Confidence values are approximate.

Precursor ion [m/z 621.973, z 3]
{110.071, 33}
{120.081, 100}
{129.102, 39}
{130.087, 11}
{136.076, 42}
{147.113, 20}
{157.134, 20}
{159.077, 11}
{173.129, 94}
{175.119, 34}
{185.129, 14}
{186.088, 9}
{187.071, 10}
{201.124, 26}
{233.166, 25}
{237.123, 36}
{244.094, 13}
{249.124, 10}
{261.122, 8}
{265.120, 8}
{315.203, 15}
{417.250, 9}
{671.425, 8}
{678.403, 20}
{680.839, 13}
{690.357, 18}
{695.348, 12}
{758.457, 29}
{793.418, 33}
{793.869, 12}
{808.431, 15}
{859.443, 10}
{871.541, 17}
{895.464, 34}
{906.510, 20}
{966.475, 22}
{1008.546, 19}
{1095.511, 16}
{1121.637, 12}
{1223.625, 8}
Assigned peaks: 110.071: Imm-H, 120.081: Imm-F, 175.119: y1, 233.166: a2, 417.250: y3, 680.839: y10 2+, 690.357: y5, 793.869: y12-NH3 2+, 966.475: y7, 1095.511: y8, 1223.625: y9
Candidate sequences:
1. FLQDHKEFESWLER (0.99)
Formula: C86H122N22O25 | Theoretical neutral mass: 1862.8951 Da | Matched intensity: 32% | Backbone bonds with an ion: 7 of 13 | From protein: Microtubule-actin cross-linking factor 1, isoforms 1/2/3/4/5 (MACF1, Q9UPN3) | Location: 3887-3900 | Neutral mass: 1862.897 Da

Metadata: Organism: Homo sapiens. The study asks how the expression level of the dominant keratin 14 R125P mutation, which causes epidermolysis bullosa simplex, reshapes the adhesome and matrisome. Integrin adhesion complexes were isolated from isogenic human keratinocyte lines expressing defined ratios of wild-type and mutant K14 and quantified by label-free spectral-count proteomics. The sample: material: integrin adhesion complexes from keratinocytes; time: 72 h culture; extract: DTBP-crosslinked integrin adhesion complex isolation, in-gel trypsin digestion. Digestion of the proteins employed trypsin. Source instrument: Q Exactive HF.